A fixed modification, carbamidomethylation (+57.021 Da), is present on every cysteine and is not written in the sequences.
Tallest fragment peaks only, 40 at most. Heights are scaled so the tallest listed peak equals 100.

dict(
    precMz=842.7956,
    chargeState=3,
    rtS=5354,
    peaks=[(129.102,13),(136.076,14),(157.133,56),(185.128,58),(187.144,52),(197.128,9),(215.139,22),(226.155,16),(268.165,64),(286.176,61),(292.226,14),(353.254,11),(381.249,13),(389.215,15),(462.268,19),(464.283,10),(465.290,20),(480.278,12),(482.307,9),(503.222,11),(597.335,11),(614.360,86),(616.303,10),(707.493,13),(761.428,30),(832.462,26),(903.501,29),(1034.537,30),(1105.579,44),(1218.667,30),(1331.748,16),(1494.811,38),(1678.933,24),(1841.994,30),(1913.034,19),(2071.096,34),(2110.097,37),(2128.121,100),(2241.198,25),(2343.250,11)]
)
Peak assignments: 2128.12 y(20); 268.17 b(3)-H2O; 286.18 b(3); 185.13 b(2); 157.13 a(2); 187.14 int(LT-CO); 1105.58 y(10); 1494.81 y(13); 2110.10 y(20)-H2O; 2071.10 y(19); 1218.67 y(11); 761.43 y(6); 1841.99 y(16); 1034.54 y(9); 903.50 y(8); 832.46 y(7); 2241.20 y(21); 1678.93 y(15); 215.14 int(LT); 1913.03 b(19); 226.16 int(PK); 1331.75 y(12); 389.22 y(3); 136.08 immonium Y; 381.25 b(4)-H2O; 597.34 y(5)-NH3; 197.13 int(LT-H2O); 482.31 int(PKKQ)
Putative peptide: ALTLGGTAYAIYLLAMAAFPKKQN
ID confidence: very strong, 99%
Mods: none; Formula: C118H188N28O31S; Theoretical neutral mass: 2525.3716 Da; Precursor mass error: -2.6 ppm; Bond coverage: 16 of 23; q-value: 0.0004; Order not fixed by the main ion series: A1-L2, G6-A8, A10-I11, P20-K21, K22-N24

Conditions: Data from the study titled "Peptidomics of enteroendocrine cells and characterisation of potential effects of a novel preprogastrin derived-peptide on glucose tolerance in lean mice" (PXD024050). Taxon: Mus musculus. No protease was added before measurement. Acquisition instrument: Q Exactive.